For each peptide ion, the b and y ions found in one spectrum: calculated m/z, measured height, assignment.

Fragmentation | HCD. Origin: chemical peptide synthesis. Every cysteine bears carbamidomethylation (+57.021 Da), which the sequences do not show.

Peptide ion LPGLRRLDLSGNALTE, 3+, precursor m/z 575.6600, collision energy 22
148.060 , 19 (y1)
249.108 , 42 (y2)
362.192 , 1 (y3)
433.229 , 1 (y4)
461.285 , 2 (b8 2+)
561.343 , 1 (b10 2+)
589.854 , 1 (b11 2+)
646.875 , 5 (b12 2+)
682.394 , 29 (b13 2+)
738.936 , 100 (b14 2+)
789.460 , 30 (b15 2+)

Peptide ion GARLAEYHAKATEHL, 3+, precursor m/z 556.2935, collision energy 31
129.066 , 5 (b2)
132.102 , 15 (y1)
269.161 , 66 (y2)
285.167 , 4 (b3)
349.695 , 4 (y6 2+)
385.214 , 10 (y7 2+)
398.203 , 6 (y3)
449.730 , 100 (b8 2+)
453.743 , 31 (y8 2+)
469.288 , 5 (b5)
485.249 , 56 (b9 2+)
499.251 , 10 (y4)
535.275 , 67 (y9 2+)
549.296 , 34 (b10 2+)
570.288 , 30 (y5)
584.815 , 14 (b11 2+)
598.331 , 91 (b6)
599.796 , 4 (y10 2+)
635.315 , 19 (y11 2+)
691.857 , 13 (y12 2+)
698.383 , 42 (y6)
699.860 , 49 (b13 2+)
761.394 , 87 (b7)
768.389 , 27 (b14 2+)
769.420 , 75 (y7)
769.907 , 6 (y13 2+)
898.453 , 13 (b8)
969.490 , 6 (b9)

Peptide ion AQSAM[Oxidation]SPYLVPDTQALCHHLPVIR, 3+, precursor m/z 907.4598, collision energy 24
175.119 , 4 (y1)
200.103 , 20 (b2)
287.135 , 9 (b3)
288.203 , 1 (y2)
358.172 , 6 (b4)
436.267 , 1 (y7 2+)
484.324 , 15 (y4)
505.208 , 11 (b5)
516.282 , 1 (y8 2+)
572.824 , 1 (y9 2+)
592.240 , 12 (b6)
597.408 , 5 (y5)
608.343 , 1 (y10 2+)
672.372 , 1 (y11 2+)
722.896 , 7 (y12 2+)
734.467 , 4 (y6)
780.409 , 1 (y13 2+)
828.936 , 87 (y14 2+)
852.356 , 2 (b8)
871.526 , 2 (y7)
878.470 , 31 (y15 2+)
935.012 , 14 (y16 2+)
965.440 , 4 (b9)
1016.543 , 7 (y17 2+)
1031.557 , 3 (y8)
1064.508 , 8 (b10)
1065.070 , 100 (y18 2+)
1108.586 , 47 (y19 2+)
1119.028 , 1 (b20 2+)
1144.641 , 1 (y9)
1182.104 , 24 (y20 2+)
1215.678 , 1 (y10)
1217.622 , 9 (y21 2+)
1261.138 , 23 (y22 2+)
1273.630 , 1 (b23 2+)
1444.784 , 2 (y12)
1656.864 , 13 (y14)
1755.932 , 1 (y15)

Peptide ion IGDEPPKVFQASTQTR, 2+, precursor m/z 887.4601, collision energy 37
171.113 , 7 (b2)
175.119 , 11 (y1)
276.167 , 4 (y2)
286.140 , 29 (b3)
415.182 , 8 (b4)
505.273 , 4 (y4)
512.235 , 2 (b5)
583.320 , 10 (y10 2+)
592.305 , 13 (y5)
631.846 , 32 (y11 2+)
663.342 , 22 (y6)
680.373 , 100 (y12 2+)
791.401 , 30 (y7)
836.451 , 2 (b8)
938.469 , 94 (y8)
1037.537 , 62 (y9)
1165.632 , 22 (y10)
1262.685 , 81 (y11)
1359.738 , 31 (y12)
1488.781 , 2 (y13)

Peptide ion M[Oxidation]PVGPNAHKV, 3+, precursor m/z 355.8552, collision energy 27
118.086 , 11 (y1)
192.124 , 14 (y3 2+)
227.642 , 29 (y4 2+)
245.095 , 21 (b2)
246.181 , 53 (y2)
284.664 , 6 (y5 2+)
333.190 , 96 (y6 2+)
344.164 , 30 (b3)
361.701 , 94 (y7 2+)
383.240 , 71 (y3)
401.185 , 70 (b4)
411.235 , 49 (y8 2+)
454.277 , 56 (y4)
459.761 , 66 (y9 2+)
474.740 , 4 (b9 2+)
498.238 , 9 (b5)
568.320 , 38 (y5)
612.281 , 10 (b6)
665.373 , 22 (y6)
722.394 , 100 (y7)
821.463 , 18 (y8)

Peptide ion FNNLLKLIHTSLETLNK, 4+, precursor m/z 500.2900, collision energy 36
147.113 , 44 (y1)
261.156 , 100 (y2)
262.119 , 44 (b2)
374.240 , 38 (y3)
376.162 , 38 (b3)
475.287 , 61 (y4)
489.246 , 11 (b4)
521.780 , 11 (y9 2+)
604.330 , 33 (y5)
641.369 , 7 (b11 2+)
698.912 , 8 (y12 2+)
717.414 , 34 (y6)
730.425 , 6 (b6)
755.454 , 9 (y13 2+)
804.446 , 50 (y7)
843.509 , 9 (b7)
905.494 , 36 (y8)
956.593 , 8 (b8)
1042.553 , 25 (y9)

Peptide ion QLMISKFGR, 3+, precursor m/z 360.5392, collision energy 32
175.119 , 41 (y1)
232.140 , 28 (y2)
242.150 , 2 (b2)
254.156 , 7 (y4 2+)
297.672 , 18 (y5 2+)
351.204 , 2 (b6 2+)
354.214 , 8 (y6 2+)
379.209 , 100 (y3)
419.734 , 6 (y7 2+)
476.276 , 1 (y8 2+)
507.304 , 26 (y4)
594.336 , 88 (y5)
707.420 , 19 (y6)
838.460 , 2 (y7)